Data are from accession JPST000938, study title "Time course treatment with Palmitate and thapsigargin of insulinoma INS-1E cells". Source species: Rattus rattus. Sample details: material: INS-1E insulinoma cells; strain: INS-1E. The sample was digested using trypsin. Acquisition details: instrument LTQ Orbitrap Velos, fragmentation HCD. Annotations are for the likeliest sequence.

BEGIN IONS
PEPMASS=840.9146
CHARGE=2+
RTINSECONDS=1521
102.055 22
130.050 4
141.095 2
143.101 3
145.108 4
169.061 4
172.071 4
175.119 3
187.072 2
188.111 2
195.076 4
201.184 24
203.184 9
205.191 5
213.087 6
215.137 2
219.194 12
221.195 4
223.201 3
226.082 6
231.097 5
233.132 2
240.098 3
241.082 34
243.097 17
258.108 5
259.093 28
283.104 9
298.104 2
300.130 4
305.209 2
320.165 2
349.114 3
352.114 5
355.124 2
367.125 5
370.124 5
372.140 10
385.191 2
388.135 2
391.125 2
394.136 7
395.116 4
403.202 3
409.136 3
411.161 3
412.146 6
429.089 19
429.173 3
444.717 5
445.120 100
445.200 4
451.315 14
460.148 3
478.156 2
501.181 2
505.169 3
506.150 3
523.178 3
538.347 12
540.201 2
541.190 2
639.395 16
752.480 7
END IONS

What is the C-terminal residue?
Lysine, K.

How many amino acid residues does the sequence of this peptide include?
Number of residues: 12.

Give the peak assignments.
[(451.315, "y1"), (538.347, "y2"), (639.395, "y3"), (752.480, "y4"), (243.097, "b2"), (372.140, "b3"), (501.181, "b4"), (102.055, "imm. E"), (305.209, "whole tag")]

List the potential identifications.
(ac)-AEEEGNQEITSK(itraq8)
Reliability: very strong, 99%
Competing matches: none